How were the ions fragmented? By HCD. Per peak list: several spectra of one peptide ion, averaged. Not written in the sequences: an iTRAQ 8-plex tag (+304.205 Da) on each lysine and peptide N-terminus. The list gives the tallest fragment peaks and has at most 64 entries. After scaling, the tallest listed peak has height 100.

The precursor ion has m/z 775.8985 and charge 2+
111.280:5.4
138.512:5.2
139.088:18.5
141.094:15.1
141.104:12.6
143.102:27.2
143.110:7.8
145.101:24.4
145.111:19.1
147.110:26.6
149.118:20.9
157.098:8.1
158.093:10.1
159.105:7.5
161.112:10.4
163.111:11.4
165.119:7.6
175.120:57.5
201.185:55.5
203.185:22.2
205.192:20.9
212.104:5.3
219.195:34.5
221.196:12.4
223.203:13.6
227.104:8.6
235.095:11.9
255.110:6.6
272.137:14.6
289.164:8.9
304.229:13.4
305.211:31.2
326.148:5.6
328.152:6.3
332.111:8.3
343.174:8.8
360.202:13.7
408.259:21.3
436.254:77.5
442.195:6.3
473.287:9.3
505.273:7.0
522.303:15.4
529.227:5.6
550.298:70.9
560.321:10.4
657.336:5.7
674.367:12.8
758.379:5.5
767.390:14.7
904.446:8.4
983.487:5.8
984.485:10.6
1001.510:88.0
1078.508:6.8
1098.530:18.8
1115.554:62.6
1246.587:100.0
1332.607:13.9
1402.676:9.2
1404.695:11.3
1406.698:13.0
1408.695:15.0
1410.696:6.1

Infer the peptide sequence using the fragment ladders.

Neutral precursor mass: 1549.782 Da, from m/z 775.8985 at charge 2+.

The y series goes from the C-terminus, and its starting value is water plus a proton (19.018):
y1 175.120: +156.102 = R
y2 289.164: +114.044 = N
y3 360.202: +71.038 = A
y4 473.287: +113.085 = L/I
y5 560.321: +87.034 = S
y6 674.367: +114.046 = N
y 1001.510: +327.143 = a gap (residues unknown)
y 1115.554: +114.044 = N
From the last y ion up to MH+: 435.24 = M with the terminal +304.21

b series, read from the N-terminus, starting from a proton (1.007):
b1 436.254: +435.247 = M with the terminal +304.21
b2 550.298: +114.044 = N

Reading, N- to C-terminus: MN<gap 327.143>NSLANR (unresolved stretches are given as masses). L stands for leucine or isoleucine, which have the same mass.

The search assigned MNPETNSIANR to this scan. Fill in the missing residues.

Gap 327.143 -> PET (327.143)
Calculated mass 1549.783 Da; observed 1549.782 Da.

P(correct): 0.99
Matched peaks: 175.120: y1 | 289.164: y2 | 360.202: y3 | 473.287: y4 | 560.321: y5 | 674.367: y6 | 1001.510: y9 | 1115.554: y10 | 436.254: b1 | 550.298: b2 | 158.093: y1-17 | 272.137: y2-17 | 343.174: y3-17 | 657.336: y6-17 | 984.485: y9-17 | 1098.530: y10-17 | 408.259: a1 | 522.303: a2 | 767.390: precursor-17^2 | 212.104: internal NP | 227.104: internal PE | 328.152: internal PET | 442.195: internal NPET | 529.227: internal PETNS | 305.211: tag ion